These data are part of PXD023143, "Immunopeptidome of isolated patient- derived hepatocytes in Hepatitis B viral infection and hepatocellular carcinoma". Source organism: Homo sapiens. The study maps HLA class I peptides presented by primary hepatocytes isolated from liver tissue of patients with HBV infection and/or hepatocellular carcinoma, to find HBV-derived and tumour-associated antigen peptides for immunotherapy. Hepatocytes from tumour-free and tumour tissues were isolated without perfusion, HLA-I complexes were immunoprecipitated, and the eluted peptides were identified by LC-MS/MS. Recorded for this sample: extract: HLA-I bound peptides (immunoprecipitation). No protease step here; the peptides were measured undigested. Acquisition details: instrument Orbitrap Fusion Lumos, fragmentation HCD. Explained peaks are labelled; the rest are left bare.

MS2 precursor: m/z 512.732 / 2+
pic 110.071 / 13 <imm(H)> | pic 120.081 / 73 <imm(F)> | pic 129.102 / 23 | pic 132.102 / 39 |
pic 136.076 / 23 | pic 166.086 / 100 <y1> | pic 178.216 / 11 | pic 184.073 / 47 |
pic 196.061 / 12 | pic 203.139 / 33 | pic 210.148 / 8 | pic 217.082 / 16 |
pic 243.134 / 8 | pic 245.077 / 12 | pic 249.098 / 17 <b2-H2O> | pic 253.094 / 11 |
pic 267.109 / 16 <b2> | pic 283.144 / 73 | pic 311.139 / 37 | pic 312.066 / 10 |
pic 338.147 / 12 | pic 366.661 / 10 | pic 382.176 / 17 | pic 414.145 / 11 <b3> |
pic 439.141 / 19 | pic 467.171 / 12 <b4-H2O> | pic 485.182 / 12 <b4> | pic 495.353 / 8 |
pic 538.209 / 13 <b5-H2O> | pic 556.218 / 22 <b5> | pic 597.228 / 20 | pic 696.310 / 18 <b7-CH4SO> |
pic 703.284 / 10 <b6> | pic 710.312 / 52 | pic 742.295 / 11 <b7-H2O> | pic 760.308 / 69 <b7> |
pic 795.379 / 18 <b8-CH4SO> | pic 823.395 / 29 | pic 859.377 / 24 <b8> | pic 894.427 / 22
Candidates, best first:
1. EHM[Oxidation]AAFGVF (99%)
Theoretical neutral mass: 1023.4484 Da
Source protein: Dolichyl-diphosphooligosaccharide--protein glycosyltransferase subunit STT3A (STT3A, P46977)
Location: 266-274
Measured neutral mass: 1023.449 Da
Order not shown by the fragments: E1-H2
Likely co-fragmented peptide: DESHQILAL/2 at m/z 513.27, with y1 132.102, y2 203.139, b2 245.077, b5 597.228, b6 710.312, b7 823.395, b8 894.427